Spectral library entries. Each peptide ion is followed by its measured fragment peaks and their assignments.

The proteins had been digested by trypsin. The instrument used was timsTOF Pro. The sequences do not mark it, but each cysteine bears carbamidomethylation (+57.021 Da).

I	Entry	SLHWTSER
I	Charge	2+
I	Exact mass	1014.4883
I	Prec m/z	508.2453
       mass INTENSITY %       label
===================================
    287.131         3.1      y2-NH3
    294.197         2.8
    296.146        11.6 HW-CO internal
    315.080         2.9
    319.148         2.5
    320.167         5.4      b3-H2O
    324.134         2.3
    324.144         6.0 HW internal
    338.178        14.7          b3
    340.175         3.0
    351.142         2.3
    353.139         2.9
    372.683         2.7
    374.170         4.4      y3-NH3
    388.270         2.6
    391.190         9.8          y3
    392.200         2.5
    396.190         3.6
    408.185         9.1       y6 2+
    408.689         9.3 y6 2+ isotope
    409.183         3.4
    414.573         3.5
    425.203         4.8
    447.689         2.8
    448.212         2.9
    448.229         3.2
    449.216         4.8
    452.240         5.0
    469.135         4.4
    470.221         2.8
    475.214         4.2      y4-NH3
    475.229         3.1
    482.230         2.8
    492.232        34.8          y4
    500.254         2.4
    504.204         2.4 WTSE internal
    517.304         3.4
    524.261         3.3          b4
    527.297         3.5
    531.231         2.6
    534.165         2.4
    590.258         3.9
    600.264         2.3
    625.262         2.4
    628.237         2.7
    628.257         4.3
    644.251         6.2
    645.263         4.2
    651.286         2.6
    661.290        11.5      y5-NH3
    661.315         3.1
    678.313       100.0          y5
    680.331         3.2
    681.039         2.5
    718.254         3.8
    745.331         2.3
    755.350         2.3
    756.333         2.9
    757.408         2.3
    772.350         2.4
    815.349         3.6
    815.367        28.0          y6
    817.365         3.3
    841.398         3.4
//
Assignment confidence: 0.99

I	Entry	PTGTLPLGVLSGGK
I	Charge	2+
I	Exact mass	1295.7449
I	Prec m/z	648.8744
       mass INTENSITY %       label
===================================
    243.111         2.2
    269.165         4.2
    272.157         4.1 GTL internal
    295.141         4.4
    312.152         4.0
    312.173         2.9
    312.182         2.4
    314.186         2.4
    319.134         2.3
    329.174         2.2
    339.161         7.1      b4-H2O
    346.221         2.3
    348.192         5.7
    349.187         3.1
    355.206         3.3
    357.173        15.7          b4
    398.206         2.3
    398.237         6.2
    407.227         3.4
    414.253         6.7       y9 2+
    424.246         5.1
    435.231         3.2
    442.262        10.2          a5
    452.247         6.1      b5-H2O
    458.165         3.0
    461.268         6.9          y5
    470.256        10.3          b5
    480.308        17.8
    506.571         2.7
    525.288         4.6
    541.289         2.4
    549.298         2.4      b6-H2O
    549.331         4.2
    554.758         3.6
    555.337         3.0
    560.324         2.6
    560.340         3.4          y6
    564.305         2.3
    567.340         5.1
    593.390         2.8
    617.351        21.5          y7
    622.353         6.3
    632.101         2.7
    639.865         3.4 prec-H2O 2+
    699.398         2.7
    721.413         3.8
    730.439        13.8          y8
    731.456         3.7
    737.410         6.7          b8
    751.454         2.4
    809.477         4.5      y9-H2O
    827.490       100.0          y9
    829.517         2.6
    836.467         4.7
    837.490         3.5
    922.563         2.7     y10-H2O
    940.567        22.2         y10
    940.628         2.4
   1042.620         2.6
   1098.643        25.4         y12
   1169.651         2.4
   1199.686        18.2         y13
   1201.684         5.1
   1201.709         4.0
//
Assignment confidence: 0.99